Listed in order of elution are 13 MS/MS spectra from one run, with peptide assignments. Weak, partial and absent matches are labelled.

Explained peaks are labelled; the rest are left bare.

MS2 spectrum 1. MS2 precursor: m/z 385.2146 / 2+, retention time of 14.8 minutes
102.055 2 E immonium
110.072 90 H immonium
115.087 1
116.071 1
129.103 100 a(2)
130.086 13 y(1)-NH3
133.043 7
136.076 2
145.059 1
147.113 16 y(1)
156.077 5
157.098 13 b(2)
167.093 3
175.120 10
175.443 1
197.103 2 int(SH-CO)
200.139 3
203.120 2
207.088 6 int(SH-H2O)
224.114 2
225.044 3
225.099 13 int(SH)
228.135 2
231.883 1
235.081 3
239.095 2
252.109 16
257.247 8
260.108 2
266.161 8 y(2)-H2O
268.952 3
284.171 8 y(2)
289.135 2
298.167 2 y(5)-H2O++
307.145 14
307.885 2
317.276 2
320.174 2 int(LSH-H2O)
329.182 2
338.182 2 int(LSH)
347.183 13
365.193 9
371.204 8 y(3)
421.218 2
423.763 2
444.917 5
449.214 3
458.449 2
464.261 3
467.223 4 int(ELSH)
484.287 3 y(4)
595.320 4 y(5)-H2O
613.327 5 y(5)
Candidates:
* GVELSHK, 0.90
Matched intensity: 68%
Residues whose order the peaks leave open: G1-V2

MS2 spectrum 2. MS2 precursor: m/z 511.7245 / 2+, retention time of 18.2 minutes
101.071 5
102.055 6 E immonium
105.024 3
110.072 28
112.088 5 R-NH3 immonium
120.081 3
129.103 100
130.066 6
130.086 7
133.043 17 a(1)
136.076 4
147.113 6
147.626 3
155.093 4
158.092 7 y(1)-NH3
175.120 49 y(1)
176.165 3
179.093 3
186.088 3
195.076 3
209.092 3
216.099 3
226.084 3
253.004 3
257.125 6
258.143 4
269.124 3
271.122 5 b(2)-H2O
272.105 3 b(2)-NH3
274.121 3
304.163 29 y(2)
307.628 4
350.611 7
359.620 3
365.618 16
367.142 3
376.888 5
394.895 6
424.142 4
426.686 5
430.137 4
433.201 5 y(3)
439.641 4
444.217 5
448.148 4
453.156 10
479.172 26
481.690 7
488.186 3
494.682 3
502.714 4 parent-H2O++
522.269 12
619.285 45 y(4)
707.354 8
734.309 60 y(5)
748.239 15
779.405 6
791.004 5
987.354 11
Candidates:
* C[+57.0215]KDWEER, 0.90
Matched intensity: 38%
Residues whose order the peaks leave open: C1-K2

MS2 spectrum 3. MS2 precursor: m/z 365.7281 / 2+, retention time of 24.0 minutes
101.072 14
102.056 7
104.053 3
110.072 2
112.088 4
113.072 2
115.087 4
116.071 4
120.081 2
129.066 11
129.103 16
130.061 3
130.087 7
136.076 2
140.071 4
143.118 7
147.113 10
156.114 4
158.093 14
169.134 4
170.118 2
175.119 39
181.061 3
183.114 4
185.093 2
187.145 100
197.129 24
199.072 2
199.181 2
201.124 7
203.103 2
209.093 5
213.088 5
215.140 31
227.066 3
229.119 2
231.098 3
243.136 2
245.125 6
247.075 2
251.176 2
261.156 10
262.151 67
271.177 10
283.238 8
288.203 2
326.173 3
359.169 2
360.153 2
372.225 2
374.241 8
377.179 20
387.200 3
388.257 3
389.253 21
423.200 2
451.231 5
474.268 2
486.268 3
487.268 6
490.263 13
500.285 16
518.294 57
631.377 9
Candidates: none found

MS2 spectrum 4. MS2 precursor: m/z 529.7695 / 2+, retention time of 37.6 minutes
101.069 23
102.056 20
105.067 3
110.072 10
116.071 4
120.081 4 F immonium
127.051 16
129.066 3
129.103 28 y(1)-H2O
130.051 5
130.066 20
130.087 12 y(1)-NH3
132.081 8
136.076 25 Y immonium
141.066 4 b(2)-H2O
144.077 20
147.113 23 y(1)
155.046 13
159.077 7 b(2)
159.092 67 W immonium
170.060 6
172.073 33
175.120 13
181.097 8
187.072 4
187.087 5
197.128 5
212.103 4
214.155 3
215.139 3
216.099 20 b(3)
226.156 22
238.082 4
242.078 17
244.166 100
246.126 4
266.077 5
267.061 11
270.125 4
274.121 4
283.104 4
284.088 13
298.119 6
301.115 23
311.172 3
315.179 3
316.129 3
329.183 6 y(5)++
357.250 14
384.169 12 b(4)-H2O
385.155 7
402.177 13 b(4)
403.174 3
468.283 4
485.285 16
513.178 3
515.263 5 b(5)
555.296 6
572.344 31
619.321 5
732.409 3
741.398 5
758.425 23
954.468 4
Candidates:
* TGGWLYFSK, 0.50

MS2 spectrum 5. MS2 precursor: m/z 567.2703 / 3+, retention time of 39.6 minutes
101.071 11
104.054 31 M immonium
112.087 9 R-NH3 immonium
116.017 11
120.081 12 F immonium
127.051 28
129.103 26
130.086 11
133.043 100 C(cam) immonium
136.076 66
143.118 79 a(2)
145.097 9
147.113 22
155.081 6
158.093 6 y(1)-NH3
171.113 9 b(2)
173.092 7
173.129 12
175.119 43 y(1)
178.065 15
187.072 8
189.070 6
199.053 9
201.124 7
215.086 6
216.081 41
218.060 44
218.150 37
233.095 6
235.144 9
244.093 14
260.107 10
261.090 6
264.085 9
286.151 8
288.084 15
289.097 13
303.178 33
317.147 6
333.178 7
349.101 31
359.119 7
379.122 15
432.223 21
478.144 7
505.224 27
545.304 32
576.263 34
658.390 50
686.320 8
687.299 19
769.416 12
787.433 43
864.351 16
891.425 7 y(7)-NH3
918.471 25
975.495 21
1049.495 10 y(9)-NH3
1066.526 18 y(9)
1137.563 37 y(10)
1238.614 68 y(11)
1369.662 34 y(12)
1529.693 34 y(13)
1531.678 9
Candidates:
* GIC[+57.0215]MTAGTFTEEARR, 0.85
Matched intensity: 36%
Residues whose order the peaks leave open: G1-I2, G7-R14
Probably mixed in: C[+57.0215]GMELIEQR, charge 2, m/z 568.27; its peaks: b(2) 218.060, y(2) 303.178, b(3) 349.101, y(3) 432.223, b(4) 478.144, y(4) 545.304, y(5) 658.390, y(6) 787.433, y(7) 918.471, y(8) 975.495

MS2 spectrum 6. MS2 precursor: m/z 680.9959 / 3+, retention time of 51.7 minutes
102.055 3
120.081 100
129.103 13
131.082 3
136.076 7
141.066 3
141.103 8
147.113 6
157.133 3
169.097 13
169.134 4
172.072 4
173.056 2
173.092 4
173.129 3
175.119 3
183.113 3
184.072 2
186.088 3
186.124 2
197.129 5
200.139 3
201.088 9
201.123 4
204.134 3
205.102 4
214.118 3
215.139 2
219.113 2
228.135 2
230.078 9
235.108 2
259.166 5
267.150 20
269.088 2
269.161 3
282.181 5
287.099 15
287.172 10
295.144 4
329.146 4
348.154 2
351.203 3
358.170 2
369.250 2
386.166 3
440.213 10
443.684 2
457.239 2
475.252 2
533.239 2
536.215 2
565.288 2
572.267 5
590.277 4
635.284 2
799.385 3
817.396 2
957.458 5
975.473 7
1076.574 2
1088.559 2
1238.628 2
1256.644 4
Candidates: no reliable match

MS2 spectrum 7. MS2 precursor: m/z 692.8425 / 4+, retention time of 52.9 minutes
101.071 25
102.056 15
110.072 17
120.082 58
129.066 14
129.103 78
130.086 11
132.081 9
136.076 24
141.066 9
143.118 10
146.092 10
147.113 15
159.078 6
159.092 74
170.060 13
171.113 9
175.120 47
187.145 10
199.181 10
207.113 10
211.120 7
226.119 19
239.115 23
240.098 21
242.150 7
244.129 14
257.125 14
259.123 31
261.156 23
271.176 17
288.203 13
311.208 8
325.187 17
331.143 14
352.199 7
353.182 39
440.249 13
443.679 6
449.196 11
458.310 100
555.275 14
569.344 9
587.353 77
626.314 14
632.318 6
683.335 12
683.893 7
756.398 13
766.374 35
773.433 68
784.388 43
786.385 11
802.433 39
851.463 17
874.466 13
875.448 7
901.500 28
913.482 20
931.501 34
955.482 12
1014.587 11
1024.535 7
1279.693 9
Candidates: unknown

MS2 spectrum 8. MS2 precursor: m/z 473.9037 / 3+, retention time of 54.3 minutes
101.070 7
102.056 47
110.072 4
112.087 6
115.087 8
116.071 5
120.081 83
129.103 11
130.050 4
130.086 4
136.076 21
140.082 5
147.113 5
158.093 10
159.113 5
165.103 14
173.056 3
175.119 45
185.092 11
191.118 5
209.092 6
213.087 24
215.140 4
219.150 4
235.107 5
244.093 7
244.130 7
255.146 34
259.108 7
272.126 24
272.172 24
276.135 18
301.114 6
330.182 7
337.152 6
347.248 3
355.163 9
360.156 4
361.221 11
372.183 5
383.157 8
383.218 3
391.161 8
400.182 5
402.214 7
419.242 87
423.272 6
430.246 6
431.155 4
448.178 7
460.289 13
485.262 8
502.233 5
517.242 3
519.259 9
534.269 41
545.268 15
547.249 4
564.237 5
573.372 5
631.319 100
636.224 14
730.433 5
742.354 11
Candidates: no confident match

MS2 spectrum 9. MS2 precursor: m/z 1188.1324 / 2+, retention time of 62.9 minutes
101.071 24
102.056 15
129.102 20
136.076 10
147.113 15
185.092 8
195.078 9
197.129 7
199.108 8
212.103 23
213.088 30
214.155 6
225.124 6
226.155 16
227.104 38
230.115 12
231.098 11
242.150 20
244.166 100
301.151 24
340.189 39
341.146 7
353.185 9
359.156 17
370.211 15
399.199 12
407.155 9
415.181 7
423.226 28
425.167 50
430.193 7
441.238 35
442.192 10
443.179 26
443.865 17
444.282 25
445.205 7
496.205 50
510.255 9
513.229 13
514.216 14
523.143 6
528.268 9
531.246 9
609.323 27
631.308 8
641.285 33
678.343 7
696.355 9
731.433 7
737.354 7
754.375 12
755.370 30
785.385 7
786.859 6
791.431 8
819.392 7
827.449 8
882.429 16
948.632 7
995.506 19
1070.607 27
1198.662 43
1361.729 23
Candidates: no reliable match
Some peaks fit a peptide that may have been co-isolated: QTETAQLQLYGAPEITSVSIPK, charge 2, m/z 1187.63; its peaks: y(1) 147.113, b(2) 230.115, y(2) 244.166, b(3) 359.156, y(4) 444.282, y(7) 731.433, y(10) 1070.607, y(12) 1198.662, y(13) 1361.729

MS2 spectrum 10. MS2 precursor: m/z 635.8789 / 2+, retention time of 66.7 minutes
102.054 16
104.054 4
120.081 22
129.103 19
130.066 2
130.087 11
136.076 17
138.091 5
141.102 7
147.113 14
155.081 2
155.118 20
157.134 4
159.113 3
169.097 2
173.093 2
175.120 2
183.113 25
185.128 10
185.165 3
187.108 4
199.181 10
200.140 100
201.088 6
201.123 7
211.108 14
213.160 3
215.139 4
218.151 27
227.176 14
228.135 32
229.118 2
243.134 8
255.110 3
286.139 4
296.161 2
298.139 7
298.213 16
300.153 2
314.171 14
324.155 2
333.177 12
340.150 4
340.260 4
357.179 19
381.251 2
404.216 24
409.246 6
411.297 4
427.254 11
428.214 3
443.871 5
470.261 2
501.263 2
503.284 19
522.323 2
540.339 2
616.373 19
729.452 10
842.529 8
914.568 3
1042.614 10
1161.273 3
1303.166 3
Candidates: no reliable match
Some peaks fit a peptide that may have been co-isolated: NLEALLLVADAK, charge 2, m/z 635.38; its peaks: y(1) 147.113, y(2) 218.151, b(2) 228.135, y(3) 333.177, b(3) 357.179, y(4) 404.216, b(4) 428.214, y(5) 503.284, y(7) 729.452, y(8) 842.529, y(10) 1042.614

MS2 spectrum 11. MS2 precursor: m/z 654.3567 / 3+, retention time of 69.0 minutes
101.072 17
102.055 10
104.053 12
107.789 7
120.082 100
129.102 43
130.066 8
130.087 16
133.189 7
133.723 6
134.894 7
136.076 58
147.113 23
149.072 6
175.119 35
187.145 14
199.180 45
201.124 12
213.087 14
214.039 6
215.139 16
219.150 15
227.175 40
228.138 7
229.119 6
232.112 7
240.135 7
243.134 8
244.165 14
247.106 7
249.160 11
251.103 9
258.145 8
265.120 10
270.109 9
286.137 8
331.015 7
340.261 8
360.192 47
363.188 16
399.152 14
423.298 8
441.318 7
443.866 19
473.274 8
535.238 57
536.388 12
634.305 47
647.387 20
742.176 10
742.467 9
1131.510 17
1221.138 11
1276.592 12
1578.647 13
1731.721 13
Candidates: no peptide assigned

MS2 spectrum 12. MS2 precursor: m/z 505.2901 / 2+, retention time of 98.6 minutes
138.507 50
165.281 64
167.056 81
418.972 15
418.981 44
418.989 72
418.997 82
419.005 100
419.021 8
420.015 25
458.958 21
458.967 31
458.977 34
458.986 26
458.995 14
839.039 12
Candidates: no confident match

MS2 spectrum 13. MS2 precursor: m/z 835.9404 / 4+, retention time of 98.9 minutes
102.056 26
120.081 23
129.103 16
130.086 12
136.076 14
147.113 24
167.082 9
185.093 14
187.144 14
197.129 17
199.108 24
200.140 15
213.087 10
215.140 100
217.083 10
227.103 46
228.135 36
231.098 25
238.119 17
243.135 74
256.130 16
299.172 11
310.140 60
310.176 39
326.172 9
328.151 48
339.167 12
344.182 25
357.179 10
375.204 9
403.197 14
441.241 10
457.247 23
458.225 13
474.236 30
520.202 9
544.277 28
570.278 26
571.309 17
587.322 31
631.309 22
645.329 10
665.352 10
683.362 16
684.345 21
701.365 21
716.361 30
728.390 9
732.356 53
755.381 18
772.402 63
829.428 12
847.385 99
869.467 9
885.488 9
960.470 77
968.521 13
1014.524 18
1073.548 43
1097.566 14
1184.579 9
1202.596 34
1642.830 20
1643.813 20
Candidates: not identified
Some peaks fit a peptide that may have been co-isolated: IEPSAFALNALTELNLPETLELIDTSSFYK, charge 4, m/z 835.69; its peaks: y(1) 147.113, b(2) 243.135, y(2) 310.176, y(3) 457.247, y(4) 544.277, y(5) 631.309, b(6) 645.329, b(7) 716.361, y(6) 732.356, y(7) 847.385, y(8) 960.470, b(10) 1014.524, y(9) 1073.548, y(10) 1202.596, y(14) 1642.830

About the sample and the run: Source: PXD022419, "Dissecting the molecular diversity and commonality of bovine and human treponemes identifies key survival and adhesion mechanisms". Conditions of this sample: material: cell pellet. Protein cleavage by trypsin. Data were collected on Q Exactive.